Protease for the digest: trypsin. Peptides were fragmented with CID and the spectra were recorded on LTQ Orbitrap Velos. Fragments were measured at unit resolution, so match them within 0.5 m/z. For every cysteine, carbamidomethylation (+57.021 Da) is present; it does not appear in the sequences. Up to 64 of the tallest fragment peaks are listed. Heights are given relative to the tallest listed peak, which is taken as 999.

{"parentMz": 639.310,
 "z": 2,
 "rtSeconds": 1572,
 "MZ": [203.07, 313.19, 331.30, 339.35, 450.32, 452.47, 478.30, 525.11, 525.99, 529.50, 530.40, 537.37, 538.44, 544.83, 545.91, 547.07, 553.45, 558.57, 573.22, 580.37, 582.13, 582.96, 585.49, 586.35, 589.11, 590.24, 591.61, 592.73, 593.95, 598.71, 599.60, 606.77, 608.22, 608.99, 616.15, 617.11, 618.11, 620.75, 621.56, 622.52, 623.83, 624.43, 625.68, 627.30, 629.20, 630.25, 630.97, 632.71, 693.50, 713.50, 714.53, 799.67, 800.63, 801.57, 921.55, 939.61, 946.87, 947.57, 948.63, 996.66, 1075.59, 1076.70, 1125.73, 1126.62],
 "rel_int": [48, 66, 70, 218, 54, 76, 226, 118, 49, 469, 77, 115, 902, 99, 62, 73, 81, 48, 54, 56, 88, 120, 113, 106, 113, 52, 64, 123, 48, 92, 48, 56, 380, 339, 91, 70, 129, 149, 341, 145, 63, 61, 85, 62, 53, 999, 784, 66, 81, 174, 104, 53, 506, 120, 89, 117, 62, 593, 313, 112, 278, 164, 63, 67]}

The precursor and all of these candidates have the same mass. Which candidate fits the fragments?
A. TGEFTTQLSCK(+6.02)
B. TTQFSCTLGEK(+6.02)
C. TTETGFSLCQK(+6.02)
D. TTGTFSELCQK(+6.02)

Choice B (TTQFSCTLGEK(+6.02)). The counts of b and y ions that match are 3 for A, 15 for B, 6 for C and 5 for D.

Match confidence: almost certain
Ions assigned:
- b2, 203.07
- b3-H2O, 313.19
- b3, 331.30
- y3, 339.35
- a4, 450.32
- y4, 452.47
- b4, 478.30
- y9-H2O 2+, 529.50
- a5, 537.37
- y9 2+, 538.44
- y5, 553.45
- y10 2+, 589.11
- p-H2O 2+, 630.25
- y6, 713.50
- y6 M+1, 714.53
- y7, 800.63
- y7 M+1, 801.57
- b8-H2O, 921.55
- b8, 939.61
- y8, 947.57
- y8 M+1, 948.63
- b9, 996.66
- y9, 1075.59
- y9 M+1, 1076.70
- b10, 1125.73